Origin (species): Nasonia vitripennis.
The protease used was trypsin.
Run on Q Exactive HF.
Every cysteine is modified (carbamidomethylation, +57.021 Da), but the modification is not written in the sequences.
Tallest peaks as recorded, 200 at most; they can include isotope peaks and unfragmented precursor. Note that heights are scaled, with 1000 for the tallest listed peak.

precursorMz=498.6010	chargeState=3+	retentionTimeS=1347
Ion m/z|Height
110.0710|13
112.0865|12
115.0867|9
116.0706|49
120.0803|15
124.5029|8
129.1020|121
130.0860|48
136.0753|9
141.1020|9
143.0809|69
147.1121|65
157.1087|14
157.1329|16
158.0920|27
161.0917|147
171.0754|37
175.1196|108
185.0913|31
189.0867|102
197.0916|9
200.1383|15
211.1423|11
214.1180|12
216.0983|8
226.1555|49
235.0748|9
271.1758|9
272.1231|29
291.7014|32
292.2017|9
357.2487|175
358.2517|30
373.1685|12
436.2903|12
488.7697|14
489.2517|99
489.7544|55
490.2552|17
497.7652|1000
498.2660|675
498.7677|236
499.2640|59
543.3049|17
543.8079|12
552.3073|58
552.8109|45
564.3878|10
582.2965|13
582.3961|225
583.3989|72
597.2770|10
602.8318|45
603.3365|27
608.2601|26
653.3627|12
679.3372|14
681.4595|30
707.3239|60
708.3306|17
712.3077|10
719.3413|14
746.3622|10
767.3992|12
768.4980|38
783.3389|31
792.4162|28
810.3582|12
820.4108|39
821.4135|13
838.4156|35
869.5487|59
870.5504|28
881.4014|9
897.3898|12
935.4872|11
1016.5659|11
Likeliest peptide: TSTTSM[+15.9949]TSVPKPLK [0.99]
Mods: oxidation on M6; Monoisotopic mass: 1492.7807 Da; Error: +0.3 ppm; Explained intensity: 34%; Cleavages seen: 10 of 13; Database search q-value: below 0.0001; Protein: 26S proteasome non-ATPase regulatory subunit 2 (100121377, A0A7M7GEY0); Protein positions: 66-79; Taxon: Nasonia vitripennis; Order taken from the database: T1-S2, P10-K11, P12-L13
Peaks accounted for:
y(1)-H2O: 129.10
y(1)-NH3: 130.09
y(1): 147.11
a(2): 161.09
b(2)-H2O: 171.08
b(2): 189.09
internal PL: 211.14
internal PK: 226.16
internal SM[+15.9949]: 235.07
b(3)-H2O: 272.12
y(5)^2: 291.70
y(5)^2 13C: 292.20
y(3): 357.25
y(3) 13C: 358.25
b(4)-H2O: 373.17
internal PKPL: 436.29
y(10)-H2O^2: 543.30
y(10)-H2O^2 13C: 543.81
y(10)^2: 552.31
y(10)^2 13C: 552.81
y(5): 582.40
y(5) 13C: 583.40
y(11)^2: 602.83
y(11)^2 13C: 603.34
y(12)^2: 653.36
y(6): 681.46
y(7): 768.50
y(8): 869.55
y(8) 13C: 870.55
y(9): 1016.57
Likely interfering peptide: RACYGVLR, charge 2, m/z 497.77; its peaks: y(1) 175.12, b(5) 608.26, b(6) 707.32, b(7) 820.41, y(7) 838.42